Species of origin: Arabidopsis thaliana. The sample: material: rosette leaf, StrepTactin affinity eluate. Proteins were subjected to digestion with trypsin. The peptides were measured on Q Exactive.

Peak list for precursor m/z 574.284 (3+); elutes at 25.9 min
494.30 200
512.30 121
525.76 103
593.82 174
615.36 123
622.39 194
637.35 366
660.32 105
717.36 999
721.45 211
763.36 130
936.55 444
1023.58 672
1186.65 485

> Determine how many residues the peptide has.
14 residues in total.

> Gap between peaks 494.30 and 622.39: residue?
The separation is 128.09, consistent with lysine (K) at residue mass 128.09.

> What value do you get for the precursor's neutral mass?
A neutral mass of 1719.830 Da follows from (m/z − 1.00728) × 3.

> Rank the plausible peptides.
TWC(cam)SYSSQVKSLFK
Est. probability: 0.99

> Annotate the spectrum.
y4+: 494.30
y9++: 512.30
y10++: 593.82
y5+: 622.39
y11++: 637.35
y12++: 717.36
y6+: 721.45
y8+: 936.55
y9+: 1023.58
y10+: 1186.65